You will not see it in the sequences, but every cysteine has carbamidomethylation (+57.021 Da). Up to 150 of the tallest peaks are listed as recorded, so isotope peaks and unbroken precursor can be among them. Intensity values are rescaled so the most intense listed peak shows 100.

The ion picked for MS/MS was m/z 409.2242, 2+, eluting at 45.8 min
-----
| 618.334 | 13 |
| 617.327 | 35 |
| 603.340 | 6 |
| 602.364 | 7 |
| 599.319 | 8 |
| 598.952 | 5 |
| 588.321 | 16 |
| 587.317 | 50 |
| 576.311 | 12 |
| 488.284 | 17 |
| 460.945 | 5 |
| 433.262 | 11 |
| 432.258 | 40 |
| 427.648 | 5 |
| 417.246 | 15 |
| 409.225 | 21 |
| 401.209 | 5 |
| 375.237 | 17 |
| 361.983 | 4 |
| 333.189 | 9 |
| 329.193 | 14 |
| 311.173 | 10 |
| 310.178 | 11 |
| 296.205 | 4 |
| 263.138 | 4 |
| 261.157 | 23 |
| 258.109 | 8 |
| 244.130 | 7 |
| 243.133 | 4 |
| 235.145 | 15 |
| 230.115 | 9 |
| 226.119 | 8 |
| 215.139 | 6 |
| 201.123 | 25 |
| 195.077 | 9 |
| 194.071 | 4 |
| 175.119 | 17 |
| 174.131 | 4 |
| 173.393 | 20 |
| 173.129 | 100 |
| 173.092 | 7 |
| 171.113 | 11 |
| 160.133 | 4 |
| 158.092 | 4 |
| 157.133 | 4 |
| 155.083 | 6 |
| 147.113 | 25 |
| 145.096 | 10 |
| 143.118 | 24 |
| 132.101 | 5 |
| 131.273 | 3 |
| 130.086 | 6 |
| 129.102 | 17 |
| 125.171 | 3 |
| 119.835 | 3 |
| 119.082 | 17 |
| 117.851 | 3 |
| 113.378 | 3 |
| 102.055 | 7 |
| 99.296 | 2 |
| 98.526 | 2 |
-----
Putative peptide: SLEAGVNK (confidence 85%)
Precursor mass error: -0.3 ppm; Explained intensity: 44%; Cleavages seen: 5 of 7; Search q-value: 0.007; Protein: Chaperonin GroEL (groEL2, A0A0D8FX83); Location: 14-21; Species: Ferrimicrobium acidiphilum; Measured neutral mass: 816.434 Da; Order not shown by the fragments: S1-L2, G5-V6
Ion assignments:
102.055 → immonium E
129.102 → y1-H2O
130.086 → y1-NH3
147.113 → y1
173.129 → a2
174.131 → a2 isotope
201.123 → b2
244.130 → y2-NH3
258.109 → int(EAG)
261.157 → y2
401.209 → b4
409.225 → p 2+
417.246 → y4
488.284 → y5
599.319 → y6-H2O
617.327 → y6
618.334 → y6 isotope

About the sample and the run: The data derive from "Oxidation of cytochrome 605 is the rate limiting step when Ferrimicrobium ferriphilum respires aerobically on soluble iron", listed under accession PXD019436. Organism: Ferrimicrobium acidiphilum DSM 19497. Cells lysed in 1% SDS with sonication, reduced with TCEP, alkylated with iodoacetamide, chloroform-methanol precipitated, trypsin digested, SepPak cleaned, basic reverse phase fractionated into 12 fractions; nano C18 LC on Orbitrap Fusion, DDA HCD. Sample conditions: run type: fraction series; strain: DSM 19497; material: cells; fraction: basic reverse phase fraction 01. Protein digestion was performed with trypsin. Fragmentation by HCD; spectra measured on Orbitrap Fusion.